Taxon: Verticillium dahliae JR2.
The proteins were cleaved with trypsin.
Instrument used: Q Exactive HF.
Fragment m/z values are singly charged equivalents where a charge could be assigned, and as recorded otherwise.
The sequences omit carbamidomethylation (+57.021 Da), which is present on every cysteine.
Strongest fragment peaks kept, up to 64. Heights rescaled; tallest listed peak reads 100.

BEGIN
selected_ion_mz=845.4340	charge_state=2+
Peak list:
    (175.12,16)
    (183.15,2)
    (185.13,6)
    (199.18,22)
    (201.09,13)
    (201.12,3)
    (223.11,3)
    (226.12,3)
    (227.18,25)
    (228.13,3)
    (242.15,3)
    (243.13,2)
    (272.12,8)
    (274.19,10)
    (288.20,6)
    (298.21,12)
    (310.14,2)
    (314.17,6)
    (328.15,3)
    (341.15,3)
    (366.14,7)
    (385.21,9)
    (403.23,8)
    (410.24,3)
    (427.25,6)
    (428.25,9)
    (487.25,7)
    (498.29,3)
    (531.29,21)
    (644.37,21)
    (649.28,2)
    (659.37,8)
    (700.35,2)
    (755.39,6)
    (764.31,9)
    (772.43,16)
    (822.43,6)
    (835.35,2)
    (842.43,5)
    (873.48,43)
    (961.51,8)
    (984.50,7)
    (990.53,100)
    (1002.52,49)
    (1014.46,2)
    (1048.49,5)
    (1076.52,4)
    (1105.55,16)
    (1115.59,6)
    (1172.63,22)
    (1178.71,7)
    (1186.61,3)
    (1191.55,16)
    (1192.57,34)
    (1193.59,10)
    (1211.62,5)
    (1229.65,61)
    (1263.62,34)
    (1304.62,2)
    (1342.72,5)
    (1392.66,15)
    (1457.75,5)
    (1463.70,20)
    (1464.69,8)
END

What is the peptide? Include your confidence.
LLAEASDPAYLEEIR
Chance of being right: 90%
Alternatives: none in contention

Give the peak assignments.
175.12 y1; 185.13 int. LA; 199.18 a2; 201.09 int. AE; 227.18 b2; 243.13 int. LE; 272.12 int. AEA; 288.20 y2; 298.21 b3; 314.17 int. LAE; 385.21 int. LAEA; 427.25 b4; 487.25 y8-NH3²⁺; 498.29 b5; 659.37 y5; 700.35 b7; 822.43 y6; 990.53 y8; 1105.55 y9; 1192.57 y10; 1263.62 y11; 1392.66 y12; 1463.70 y13

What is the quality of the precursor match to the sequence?
The mass error is -5.1 ppm, as the calculated m/z is 845.4383.